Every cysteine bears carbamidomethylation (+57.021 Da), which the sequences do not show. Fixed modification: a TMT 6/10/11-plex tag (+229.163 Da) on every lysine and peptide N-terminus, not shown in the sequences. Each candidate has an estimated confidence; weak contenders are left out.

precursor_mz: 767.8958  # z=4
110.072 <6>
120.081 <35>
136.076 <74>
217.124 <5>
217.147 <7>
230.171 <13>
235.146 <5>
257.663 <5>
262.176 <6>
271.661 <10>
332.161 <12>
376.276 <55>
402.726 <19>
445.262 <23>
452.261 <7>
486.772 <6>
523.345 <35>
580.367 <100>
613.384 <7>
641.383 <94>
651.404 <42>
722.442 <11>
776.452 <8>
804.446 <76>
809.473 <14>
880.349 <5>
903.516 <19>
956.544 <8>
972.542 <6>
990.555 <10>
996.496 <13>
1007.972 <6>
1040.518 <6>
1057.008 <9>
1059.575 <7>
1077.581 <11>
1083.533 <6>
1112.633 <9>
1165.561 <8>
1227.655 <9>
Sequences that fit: {"NTPVYVSSPTWENHN[Deamidated]GVFSAAGFK": "90%"}
PTMs: deamidation on N15
Calculated mass: 3067.5445 Da
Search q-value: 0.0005
Protein: Aspartate aminotransferase, cytoplasmic (Got1, P13221)
Measured neutral mass: 3067.554 Da
Order not shown by the fragments: N1-T2, P3-V4, P9-H14, G16-V17
What each peak is:
110.072 <6> (imm(H))
120.081 <35> (imm(F))
136.076 <74> (imm(Y))
217.124 <5> (?)
217.147 <7> (?)
230.171 <13> (whole tag)
235.146 <5> (?)
257.663 <5> (?)
262.176 <6> (y2^2)
271.661 <10> (?)
332.161 <12> (?)
376.276 <55> (y1)
402.726 <19> (?)
445.262 <23> (b2)
452.261 <7> (?)
486.772 <6> (?)
523.345 <35> (y2)
580.367 <100> (y3)
613.384 <7> (a4)
641.383 <94> (b4)
651.404 <42> (y4)
722.442 <11> (y5)
776.452 <8> (a5)
804.446 <76> (b5)
809.473 <14> (y6)
880.349 <5> (?)
903.516 <19> (b6)
956.544 <8> (y7)
972.542 <6> (b7-18)
990.555 <10> (b7)
996.496 <13> (y16^2)
1007.972 <6> (?)
1040.518 <6> (?)
1057.008 <9> (b17^2)
1059.575 <7> (b8-18)
1077.581 <11> (b8)
1083.533 <6> (y18^2)
1112.633 <9> (y9)
1165.561 <8> (b19-17^2)
1227.655 <9> (y10)

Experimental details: organism=Rattus norvegicus. Proteolysis was carried out with trypsin. Fragmentation was carried out by HCD, with Q Exactive HF as the instrument.